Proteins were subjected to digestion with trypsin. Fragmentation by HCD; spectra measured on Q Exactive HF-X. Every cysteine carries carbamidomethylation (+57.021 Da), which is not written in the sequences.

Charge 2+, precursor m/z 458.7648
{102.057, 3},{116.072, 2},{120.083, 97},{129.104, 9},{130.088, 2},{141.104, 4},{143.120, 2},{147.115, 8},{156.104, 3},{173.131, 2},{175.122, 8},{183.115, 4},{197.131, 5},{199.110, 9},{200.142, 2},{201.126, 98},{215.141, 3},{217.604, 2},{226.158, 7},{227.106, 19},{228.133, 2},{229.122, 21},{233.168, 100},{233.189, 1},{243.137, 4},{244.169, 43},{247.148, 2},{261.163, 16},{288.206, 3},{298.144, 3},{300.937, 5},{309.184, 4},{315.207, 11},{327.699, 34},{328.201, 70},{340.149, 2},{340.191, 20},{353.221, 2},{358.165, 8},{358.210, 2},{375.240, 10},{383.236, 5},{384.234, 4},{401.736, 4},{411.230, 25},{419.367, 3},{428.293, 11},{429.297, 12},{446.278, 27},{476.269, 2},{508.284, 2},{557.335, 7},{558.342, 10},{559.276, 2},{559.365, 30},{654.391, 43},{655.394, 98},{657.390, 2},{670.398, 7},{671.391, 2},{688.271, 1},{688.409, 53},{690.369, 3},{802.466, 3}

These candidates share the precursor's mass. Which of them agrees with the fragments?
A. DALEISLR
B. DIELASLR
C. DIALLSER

The answer is DIELASLR, option B. Matched b and y ion counts: 4 for A, 8 for B and 4 for C.

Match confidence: secure
Explained peaks: 102.057 = immonium E, 175.122 = y1, 201.126 = a2, 229.122 = b2, 288.206 = y2, 358.165 = b3, 358.210 = y3-NH3, 375.240 = y3, 446.278 = y4, 559.365 = y5, 670.398 = y6-H2O, 688.409 = y6
Probably mixed in: LFPELAPK [z=2] - 147.115 = y1, 244.169 = y2, 261.163 = b2, 315.207 = y3, 428.293 = y4, 557.335 = y5, 654.391 = y6